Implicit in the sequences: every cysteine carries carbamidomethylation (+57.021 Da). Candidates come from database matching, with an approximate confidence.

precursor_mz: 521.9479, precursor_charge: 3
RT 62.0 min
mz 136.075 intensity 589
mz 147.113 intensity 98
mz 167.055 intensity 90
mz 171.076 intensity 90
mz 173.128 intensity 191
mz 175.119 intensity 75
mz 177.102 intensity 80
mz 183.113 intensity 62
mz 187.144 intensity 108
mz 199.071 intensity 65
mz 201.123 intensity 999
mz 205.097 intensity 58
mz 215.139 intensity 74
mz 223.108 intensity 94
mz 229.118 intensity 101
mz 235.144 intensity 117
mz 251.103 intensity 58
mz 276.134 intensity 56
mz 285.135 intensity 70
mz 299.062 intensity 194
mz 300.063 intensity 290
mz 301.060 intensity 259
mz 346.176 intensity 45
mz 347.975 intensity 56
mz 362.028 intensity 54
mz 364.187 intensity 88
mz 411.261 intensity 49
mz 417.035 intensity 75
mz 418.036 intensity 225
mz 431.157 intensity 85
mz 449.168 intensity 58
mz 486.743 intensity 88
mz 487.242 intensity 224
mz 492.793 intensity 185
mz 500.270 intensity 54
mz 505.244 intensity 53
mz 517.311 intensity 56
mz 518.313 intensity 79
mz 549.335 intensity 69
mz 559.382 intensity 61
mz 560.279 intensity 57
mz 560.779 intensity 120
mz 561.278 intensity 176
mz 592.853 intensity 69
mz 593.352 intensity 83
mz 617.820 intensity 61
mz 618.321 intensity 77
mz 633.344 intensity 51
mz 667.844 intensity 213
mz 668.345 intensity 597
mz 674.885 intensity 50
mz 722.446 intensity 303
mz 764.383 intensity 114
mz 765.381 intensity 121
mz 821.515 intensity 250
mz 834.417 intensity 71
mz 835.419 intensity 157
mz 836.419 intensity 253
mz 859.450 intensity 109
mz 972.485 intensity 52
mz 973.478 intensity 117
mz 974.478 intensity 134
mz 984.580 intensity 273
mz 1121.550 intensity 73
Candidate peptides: {"ESYSIYVYKVLK[+72.0211]": 0.40}
What each peak is: imm(Y) at 136.075; b2-H2O at 199.071; y1-H2O at 201.123; internal-YSI-H2O at 346.176; internal-YSI at 364.187; y6(2+) at 411.261; b4-H2O at 449.168; y7(2+) at 492.793; y8(2+) at 549.335; y4 at 559.382; y9(2+) at 592.853; y9(2+) isotope at 593.352; y5 at 722.446; y6 at 821.515; y7 at 984.580

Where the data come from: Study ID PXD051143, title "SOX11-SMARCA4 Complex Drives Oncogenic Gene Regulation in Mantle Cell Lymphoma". The sample was sourced from Homo sapiens. The sample: strain: JVM2; material: nuclear protein extract; genotype: BioID2-SOX11 fusion; treatment: doxycycline 0.1 ug/mL and biotin 50 uM; time: 24 h; extract: streptavidin pull-down of biotinylated proteins. The peptides come from proteins digested with trypsin. MS2 spectra: HCD, acquired on Orbitrap Fusion Lumos.